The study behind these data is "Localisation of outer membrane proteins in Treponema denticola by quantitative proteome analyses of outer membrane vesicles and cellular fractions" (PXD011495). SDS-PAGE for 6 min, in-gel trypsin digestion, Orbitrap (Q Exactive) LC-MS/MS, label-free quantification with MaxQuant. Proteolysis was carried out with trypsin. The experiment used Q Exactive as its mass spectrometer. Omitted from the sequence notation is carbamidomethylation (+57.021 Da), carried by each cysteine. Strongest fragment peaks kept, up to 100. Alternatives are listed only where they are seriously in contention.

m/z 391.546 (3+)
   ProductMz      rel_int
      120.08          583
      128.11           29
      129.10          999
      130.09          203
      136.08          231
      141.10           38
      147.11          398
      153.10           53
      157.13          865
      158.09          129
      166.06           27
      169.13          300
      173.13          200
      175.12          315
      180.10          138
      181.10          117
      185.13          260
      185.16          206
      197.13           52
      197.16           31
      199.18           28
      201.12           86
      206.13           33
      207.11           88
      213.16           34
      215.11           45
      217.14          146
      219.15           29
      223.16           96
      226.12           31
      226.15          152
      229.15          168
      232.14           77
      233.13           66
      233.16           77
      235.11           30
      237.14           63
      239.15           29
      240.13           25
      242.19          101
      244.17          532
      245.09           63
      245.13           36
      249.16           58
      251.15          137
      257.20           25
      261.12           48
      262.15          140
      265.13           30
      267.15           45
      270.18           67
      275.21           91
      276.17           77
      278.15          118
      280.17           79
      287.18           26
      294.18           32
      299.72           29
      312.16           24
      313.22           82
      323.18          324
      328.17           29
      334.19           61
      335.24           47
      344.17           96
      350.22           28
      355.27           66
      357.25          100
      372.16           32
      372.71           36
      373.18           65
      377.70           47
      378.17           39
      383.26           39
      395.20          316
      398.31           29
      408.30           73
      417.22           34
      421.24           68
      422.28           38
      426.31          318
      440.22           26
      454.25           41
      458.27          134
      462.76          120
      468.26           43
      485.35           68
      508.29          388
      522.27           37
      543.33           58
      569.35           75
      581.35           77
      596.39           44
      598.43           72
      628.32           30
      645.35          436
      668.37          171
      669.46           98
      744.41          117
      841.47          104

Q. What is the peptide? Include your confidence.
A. AIM(ox)PVHLYGR
Conf.: 0.99

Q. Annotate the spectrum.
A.
ion	m/z
y1	175.12
y2	232.14
y3	395.20
y4	508.29
y5	645.35
y5++	323.18
y6	744.41
y6++	372.71
y7	841.47
y7++	421.24
b2	185.13
y1-NH3	158.09
y2-NH3	215.11
y5-NH3	628.32
a2	157.13
int PVH	334.19
int VHL	350.22
imm Y	136.08

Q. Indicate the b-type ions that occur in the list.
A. b2.

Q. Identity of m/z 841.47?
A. The ion y7 gives the peak at m/z 841.47; it corresponds to the last 7 residues (PVHLYGR), charge 1+.

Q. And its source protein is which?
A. Aminotransferase, DegT/DnrJ/EryC1/StrS family (TDE_1426, Q73MT1), residues 131 to 140.